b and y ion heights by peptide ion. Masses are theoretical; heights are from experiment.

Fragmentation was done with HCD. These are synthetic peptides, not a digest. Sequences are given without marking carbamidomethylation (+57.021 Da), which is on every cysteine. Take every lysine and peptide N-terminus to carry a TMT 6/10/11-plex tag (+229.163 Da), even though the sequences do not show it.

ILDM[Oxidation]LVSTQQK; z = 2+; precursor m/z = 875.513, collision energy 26
343.254	59	b1
376.276	38	y1
456.338	28	b2
504.334	21	y2
571.365	100	b3
632.393	17	y3
718.401	7	b4
733.441	17	y4
820.473	76	y5
831.485	17	b5
919.541	24	y6
930.553	31	b6
1017.585	7	b7
1032.625	10	y7
1179.661	48	y8
1246.691	7	b9
1294.687	17	y9
1374.750	10	b10
1407.771	28	y10

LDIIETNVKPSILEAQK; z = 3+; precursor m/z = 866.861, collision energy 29
343.254	30	b1
376.276	25	y1
458.281	35	b2
504.334	10	y2
571.365	15	b3
575.371	15	y3
684.449	20	b4
704.414	10	y4
736.466	15	y9^2+
742.958	100	b9^2+
813.492	15	b5
817.498	15	y5
893.546	10	y12^2+
948.085	10	b13^2+
958.067	10	y13^2+
1012.606	15	b14^2+
1014.609	10	y14^2+
1028.583	10	b7
1048.124	5	b15^2+
1071.151	25	y15^2+
1114.667	75	y8
1127.651	10	b8
1128.664	15	y16^2+

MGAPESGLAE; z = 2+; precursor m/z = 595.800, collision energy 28
148.060	20	y1
219.098	52	y2
332.182	1	y3
361.211	2	b1
418.232	1	b2
476.235	2	y5
489.269	31	b3
702.330	4	y7
715.365	18	b5
802.397	8	b6
859.418	100	b7
972.502	34	b8
1043.539	4	b9

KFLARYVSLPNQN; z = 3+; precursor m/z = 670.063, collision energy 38
133.061	16	y1
261.119	9	y2
294.218	6	b1^2+
367.752	3	b2^2+
375.162	2	y3
424.294	5	b3^2+
459.812	3	b4^2+
472.215	9	y4
537.863	15	b5^2+
587.428	5	b1
619.395	9	b6^2+
668.929	20	b7^2+
712.445	100	b8^2+
734.497	2	b2
768.987	45	b9^2+
817.513	5	b10^2+
874.535	30	b11^2+
938.564	1	b12^2+
1423.883	2	b8

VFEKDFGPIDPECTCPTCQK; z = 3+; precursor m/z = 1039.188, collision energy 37
329.239	16	b1
376.276	20	y1
431.736	3	y5^2+
476.307	4	b2
481.807	5	b4^2+
504.334	15	y2
539.321	57	b5^2+
605.350	7	b3
612.855	12	b6^2+
641.366	31	b7^2+
664.365	15	y3
689.892	13	b8^2+
746.434	12	b9^2+
755.339	4	y10^2+
765.413	9	y4
803.948	100	b10^2+
862.465	60	y5
916.995	4	b12^2+
962.608	4	b4
1022.496	13	y6
1077.635	13	b5
1123.544	6	y7
1281.724	5	b7
1283.574	5	y8
1491.861	3	b9
1509.670	11	y10
1606.888	5	b10

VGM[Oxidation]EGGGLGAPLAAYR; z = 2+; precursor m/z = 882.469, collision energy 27
175.119	68	y1
329.239	100	b1
338.182	12	y2
386.260	20	b2
409.219	17	y3
480.257	14	y4
533.295	17	b3
593.341	2	y5
662.338	38	b4
690.393	47	y6
719.360	7	b5
761.430	12	y7
776.381	8	b6
818.452	37	y8
833.402	12	b7
931.536	10	y9
946.487	20	b8
988.557	10	y10
1003.508	14	b9
1045.579	9	y11
1074.545	62	b10
1102.600	53	y12
1231.643	19	y13
1284.682	10	b12
1378.678	5	y14
1426.756	11	b14
1435.700	32	y15
1589.819	13	b15

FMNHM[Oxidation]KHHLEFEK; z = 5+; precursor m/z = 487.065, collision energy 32
326.697	4	y3^2+
376.276	100	y1
377.239	9	b1
380.194	9	b4^2+
390.215	4	y7^3+
391.218	1	y4^2+
421.896	3	b6^3+
453.712	2	b5^2+
467.583	28	b7^3+
505.318	64	y2
508.279	14	b2
509.301	8	y8^3+
513.269	39	b8^3+
516.290	5	y6^2+
550.964	12	b9^3+
558.313	6	y9^3+
584.819	2	y7^2+
593.978	31	b10^3+
603.999	3	y10^3+
622.322	27	b3
632.341	6	b6^2+
642.014	1	y11^3+
643.001	7	b11^3+
652.387	52	y3
700.870	10	b7^2+
759.381	3	b4
781.429	22	y4
894.513	5	y5

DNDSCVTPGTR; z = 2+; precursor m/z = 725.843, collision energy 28
175.119	18	y1
345.197	26	b1
430.241	33	y4
459.240	7	b2
531.289	10	y5
574.267	100	b3
630.357	4	y6
821.330	8	b5
877.420	84	y8
920.398	18	b6
992.447	6	y9
1021.446	50	b7
1106.490	17	y10
1276.568	9	b10

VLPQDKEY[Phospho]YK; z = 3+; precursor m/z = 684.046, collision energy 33
329.239	44	b1
376.276	11	y1
442.323	58	b2
539.339	6	y2
570.363	12	b6^2+
634.838	100	y5^2+
667.434	5	b4
692.352	10	y6^2+
756.399	10	b8^2+
782.461	34	b5
804.907	61	y8^2+
837.931	3	b9^2+
861.449	23	y9^2+

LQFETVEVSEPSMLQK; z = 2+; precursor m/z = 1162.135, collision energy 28
343.254	22	b1
376.276	28	y1
471.313	28	b2
504.334	21	y2
617.418	14	y3
618.381	17	b3
747.424	33	b4
835.491	4	y5
848.472	23	b5
932.544	100	y6
947.540	34	b6
1061.586	16	y7
1076.583	37	b7
1148.618	57	y8
1175.651	51	b8
1247.687	27	y9
1262.683	15	b9
1376.729	31	y10
1391.726	39	b10
1475.798	8	y11
1705.888	6	y13
1706.851	4	b13
1852.956	3	y14

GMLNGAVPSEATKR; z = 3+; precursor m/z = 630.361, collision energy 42
175.119	82	y1
266.692	4	y2^2+
287.192	47	b1
317.216	4	y3^2+
352.734	34	y4^2+
417.256	6	y5^2+
418.232	90	b2
460.772	2	y6^2+
509.298	52	y7^2+
531.316	61	b3
558.832	6	y8^2+
622.862	4	y10^2+
633.424	3	y3
645.359	37	b4
679.883	5	y11^2+
702.381	100	b5
704.462	10	y4
736.425	4	y12^2+
773.418	75	b6
833.504	6	y5
857.982	5	b13^2+
872.486	17	b7
920.536	9	y6
1017.589	55	y7
1056.571	2	b9
1116.657	4	y8
1244.716	5	y10
1358.759	3	y11

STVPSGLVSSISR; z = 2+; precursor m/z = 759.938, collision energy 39
175.119	31	y1
262.151	6	y2
317.202	35	b1
375.235	4	y3
418.250	87	b2
462.267	7	y4
501.783	2	y10^2+
517.318	74	b3
549.299	8	y5
614.371	1	b4
648.367	5	y6
701.403	5	b5
758.425	30	b6
761.452	3	y7
818.473	7	y8
871.509	29	b7
905.505	8	y9
970.577	7	b8
1002.558	100	y10
1057.609	3	b9
1101.626	11	y11
1144.641	4	b10
1202.674	17	y12
1344.757	9	b12

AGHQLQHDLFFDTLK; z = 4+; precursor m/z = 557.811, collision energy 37
120.081	41	imm. F
245.184	2	y2^2+
248.147	2	b3^2+
301.207	1	b1
312.177	9	b4^2+
334.521	3	b7^3+
358.229	3	b2
368.719	4	b5^2+
372.863	35	b8^3+
376.276	80	y1
410.558	9	b9^3+
432.748	8	b6^2+
459.581	1	b10^3+
489.360	36	y2
495.288	9	b3
501.278	10	b7^2+
546.946	2	b12^3+
558.791	100	b8^2+
590.407	20	y3
615.333	45	b9^2+
623.346	7	b4
688.867	18	b10^2+
705.434	15	y4
736.430	8	b5
762.401	2	b11^2+
819.915	8	b12^2+
852.503	4	y5
864.489	12	b6

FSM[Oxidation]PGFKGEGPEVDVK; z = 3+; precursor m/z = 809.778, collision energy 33
376.276	38	y1
377.239	26	b1
464.271	19	b2
475.344	100	y2
590.371	19	y3
611.306	17	b3
635.357	10	b7^2+
663.868	5	b8^2+
689.440	14	y4
728.389	24	b9^2+
756.900	10	b10^2+
758.443	14	y10^2+
805.426	12	b11^2+
831.977	5	y11^2+
860.488	5	y12^2+
869.947	5	b12^2+
909.014	45	y13^2+
915.535	12	y6
919.482	5	b13^2+
972.556	26	y7
976.995	19	b14^2+
1026.048	7	y15^2+
1101.599	2	y8
1158.620	10	y9